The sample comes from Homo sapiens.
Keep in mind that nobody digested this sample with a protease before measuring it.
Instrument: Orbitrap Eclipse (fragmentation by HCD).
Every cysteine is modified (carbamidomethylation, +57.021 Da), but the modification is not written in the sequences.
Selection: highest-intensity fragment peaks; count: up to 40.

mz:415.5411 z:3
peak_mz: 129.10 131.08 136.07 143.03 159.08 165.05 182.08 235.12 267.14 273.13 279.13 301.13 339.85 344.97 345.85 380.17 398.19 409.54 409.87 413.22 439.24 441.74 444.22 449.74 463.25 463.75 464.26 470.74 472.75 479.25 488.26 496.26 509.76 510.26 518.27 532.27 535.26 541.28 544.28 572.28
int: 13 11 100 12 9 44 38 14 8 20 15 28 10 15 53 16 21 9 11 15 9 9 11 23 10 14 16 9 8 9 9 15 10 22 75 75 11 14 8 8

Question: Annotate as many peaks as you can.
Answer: y1 182.08; y7++ 479.25; b2 159.08; b4 444.22; b5 572.28; b7++ 413.22; b8++ 463.75; b9++ 532.27; y2-H2O 301.13; y7-NH3++ 470.74; y8-NH3++ 535.26; a2 131.08; prec-H2O+++ 409.54; prec-NH3+++ 409.87; imm Y 136.07

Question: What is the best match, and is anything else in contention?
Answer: GTERQPRTHY [0.99]

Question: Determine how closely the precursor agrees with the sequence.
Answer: The mass error is -3.5 ppm, as the calculated m/z is 415.5425.